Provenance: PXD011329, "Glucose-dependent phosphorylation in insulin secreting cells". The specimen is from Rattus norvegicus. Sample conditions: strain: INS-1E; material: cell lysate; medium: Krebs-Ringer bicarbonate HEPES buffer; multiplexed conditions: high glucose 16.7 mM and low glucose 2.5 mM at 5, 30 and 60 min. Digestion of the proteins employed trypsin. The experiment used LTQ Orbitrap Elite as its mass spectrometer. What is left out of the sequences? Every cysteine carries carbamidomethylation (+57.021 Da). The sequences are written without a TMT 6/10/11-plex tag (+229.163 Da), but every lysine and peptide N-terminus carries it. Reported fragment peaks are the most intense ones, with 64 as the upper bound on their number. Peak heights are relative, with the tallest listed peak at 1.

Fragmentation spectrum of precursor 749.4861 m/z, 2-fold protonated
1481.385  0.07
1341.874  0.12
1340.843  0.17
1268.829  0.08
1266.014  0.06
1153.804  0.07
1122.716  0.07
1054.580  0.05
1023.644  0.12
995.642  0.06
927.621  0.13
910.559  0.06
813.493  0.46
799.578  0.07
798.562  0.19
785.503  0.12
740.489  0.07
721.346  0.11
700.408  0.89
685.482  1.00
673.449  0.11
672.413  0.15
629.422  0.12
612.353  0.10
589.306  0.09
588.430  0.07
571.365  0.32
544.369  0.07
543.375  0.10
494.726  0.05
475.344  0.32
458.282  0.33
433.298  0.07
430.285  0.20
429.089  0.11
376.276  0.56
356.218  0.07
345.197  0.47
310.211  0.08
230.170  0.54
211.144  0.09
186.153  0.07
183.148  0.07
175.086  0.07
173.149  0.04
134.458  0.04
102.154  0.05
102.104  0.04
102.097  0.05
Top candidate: DLLELPIVK
Confidence: high, 99%
Competing matches: -
Formula: C65[13C]8H126N12[15N]2O18
Backbone bonds with an ion: 8 of 8
Taxon: Rattus norvegicus
Precursor neutral mass: 1496.958 Da
Stretches of unproven order: none
Ions assigned:
y1 +K: 376.276
y2 +V: 475.344
y3 +I: 588.430
y4 +P: 685.482
y5 +L: 798.562
b1 +D: 345.197
b2 +L: 458.282
b3 +L: 571.365
b4 +E: 700.408
b5 +L: 813.493
a2: 430.285
a3: 543.375
a4: 672.413
a5: 785.503
p-H2O++: 740.489
internal LP-CO: 183.148
internal LP: 211.144
internal PIV: 310.211
internal LLE: 356.218
whole tag: 230.170